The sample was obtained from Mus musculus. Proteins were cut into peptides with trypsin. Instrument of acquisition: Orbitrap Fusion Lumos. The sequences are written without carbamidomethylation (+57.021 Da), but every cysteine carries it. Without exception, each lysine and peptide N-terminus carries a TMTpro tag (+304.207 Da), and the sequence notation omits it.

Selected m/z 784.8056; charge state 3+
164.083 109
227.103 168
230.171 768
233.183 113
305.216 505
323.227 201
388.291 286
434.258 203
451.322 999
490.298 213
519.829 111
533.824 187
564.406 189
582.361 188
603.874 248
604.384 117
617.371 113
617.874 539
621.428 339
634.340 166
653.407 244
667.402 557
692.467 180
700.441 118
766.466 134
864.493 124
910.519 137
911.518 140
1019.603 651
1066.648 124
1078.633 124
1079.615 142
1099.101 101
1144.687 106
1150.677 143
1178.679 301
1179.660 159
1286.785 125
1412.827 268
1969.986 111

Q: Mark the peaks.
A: y1 (451.322), y7 (1019.603), b7++ (667.402), b6++ (617.874), cleaved tag (305.216), y3 (621.428), b8-H2O (1412.827), b1 (434.258), y2 (564.406), b4++ (533.824), y4 (692.467), internal PE (227.103), b3 (634.340), y10 (1286.785), b4 (1066.648)

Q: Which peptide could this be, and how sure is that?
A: EAEKPAVPETAGIK (0.99)

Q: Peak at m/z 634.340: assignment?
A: The peak at m/z 634.340 comes from b3, that is, the first 3 residues (EAE), charge 1+.

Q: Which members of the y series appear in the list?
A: y1, y2, y3, y4, y7 and y10.

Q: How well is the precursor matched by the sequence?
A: Theoretical m/z 784.8033; mass error +2.9 ppm.